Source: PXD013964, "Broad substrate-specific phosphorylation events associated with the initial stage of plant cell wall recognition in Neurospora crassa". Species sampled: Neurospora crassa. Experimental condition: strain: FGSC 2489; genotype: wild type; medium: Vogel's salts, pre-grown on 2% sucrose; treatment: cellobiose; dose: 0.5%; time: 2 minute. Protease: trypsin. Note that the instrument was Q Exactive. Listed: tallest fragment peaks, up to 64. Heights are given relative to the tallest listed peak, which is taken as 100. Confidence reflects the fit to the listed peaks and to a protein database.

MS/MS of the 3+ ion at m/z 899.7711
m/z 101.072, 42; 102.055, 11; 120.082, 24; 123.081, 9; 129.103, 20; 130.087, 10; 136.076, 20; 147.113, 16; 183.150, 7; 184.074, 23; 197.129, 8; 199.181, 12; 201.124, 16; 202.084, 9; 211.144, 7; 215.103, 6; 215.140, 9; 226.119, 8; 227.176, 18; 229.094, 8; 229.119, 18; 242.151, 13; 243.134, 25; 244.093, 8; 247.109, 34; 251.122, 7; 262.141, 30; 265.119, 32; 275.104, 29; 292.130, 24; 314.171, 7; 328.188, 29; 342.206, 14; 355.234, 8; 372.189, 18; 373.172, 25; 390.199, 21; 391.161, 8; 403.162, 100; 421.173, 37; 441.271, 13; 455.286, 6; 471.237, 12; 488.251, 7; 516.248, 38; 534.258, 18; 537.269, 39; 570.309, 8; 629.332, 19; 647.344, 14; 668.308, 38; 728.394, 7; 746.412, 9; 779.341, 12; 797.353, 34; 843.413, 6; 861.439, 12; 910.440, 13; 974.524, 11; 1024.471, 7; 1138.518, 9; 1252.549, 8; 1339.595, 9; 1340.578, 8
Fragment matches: y1 147.113; y2 262.141; y3 390.199; y4 537.269; y5 668.308; y6 797.353; y7 910.440; y8 1024.471; y9 1138.518; y11 1339.595; b3 421.173; b4 534.258; b5 647.344; b6 746.412; b7 861.439; b8 974.524; y1-H2O 129.103; y1-NH3 130.087; y3-H2O 372.189; y3-NH3 373.172; y6-H2O 779.341; b2-H2O 275.104; b3-H2O 403.162; b4-H2O 516.248; b5-H2O 629.332; b6-H2O 728.394; a1 102.055; a2 265.119; int SN-H2O 184.074; int LL-CO 199.181; int DL-CO 201.124; int SN 202.084; int VD 215.103; int LE-CO 215.140; int LL 227.176; int NN 229.094; int DL 229.119; int QL 242.151; int LE 243.134; int QD 244.093; int YQ 292.130; int LEA 314.171; int LVD 328.188; int DLL 342.206; int QLL 355.234; int FQD 391.161; int LLVD 441.271; imm(Q) 101.072; imm(F) 120.082; imm(Y) 136.076
Candidate peptides:
  EYQLLVDLLEAASNNNLEMFQDK, 0.99
Modifications: none
Protein match: Probable vesicular-fusion protein sec17 homolog (B1D1.150, Q9P6A5)
Residues: 237-259
Taxon: Neurospora crassa
Observed mass: 2696.291 Da
Residues whose order the peaks leave open: E1-Q3, L9-A12, S13-N14